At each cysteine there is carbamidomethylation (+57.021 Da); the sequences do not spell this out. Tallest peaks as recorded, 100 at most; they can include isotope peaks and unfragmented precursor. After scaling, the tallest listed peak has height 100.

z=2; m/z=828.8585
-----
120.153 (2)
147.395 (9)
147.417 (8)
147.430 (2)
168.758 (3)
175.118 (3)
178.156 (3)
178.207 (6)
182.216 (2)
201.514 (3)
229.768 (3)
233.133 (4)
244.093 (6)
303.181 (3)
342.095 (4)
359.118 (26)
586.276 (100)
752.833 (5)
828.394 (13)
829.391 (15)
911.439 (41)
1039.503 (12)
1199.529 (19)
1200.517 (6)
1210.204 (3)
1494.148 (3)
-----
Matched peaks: 175.118 is y1 +R, 586.276 is y5, 911.439 is y8 +PLD, 1039.503 is y10 +GA, 1199.529 is y11 +C, 244.093 is b2 +DQ, 359.118 is b3 +D, 342.095 is b3-NH3
Assignment: DQDVCGAPLDPGPCR
Match probability: 99%
Other contenders: -
PTMs: only the fixed ones; Calculated mass: 1655.7032 Da; Matched intensity: 69%; Bond coverage: 7 of 14; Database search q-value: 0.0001; Source protein: Hemolin (LOC113507179, A0A7E5WY89); Protein positions: 2323-2337; Taxon: Trichoplusia ni; Stretches of unproven order: D1-Q2, G6-A7, P8-D10, P11-C14

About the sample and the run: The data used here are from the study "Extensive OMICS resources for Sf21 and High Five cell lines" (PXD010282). Organisms in this study: Spodoptera frugiperda and Trichoplusia ni. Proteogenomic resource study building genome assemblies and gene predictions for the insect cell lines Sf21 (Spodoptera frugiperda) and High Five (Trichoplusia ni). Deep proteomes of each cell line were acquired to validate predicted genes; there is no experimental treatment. Conditions of this sample: strain: High Five; material: cells; extract: tryptic peptides, high pH reversed-phase prefractionated; method: MaxQuant Andromeda peak list, HCD FTMS. Digestion enzyme: trypsin. The peak lists were processed by MaxQuant, which moves fragments of known charge to their 1+ m/z.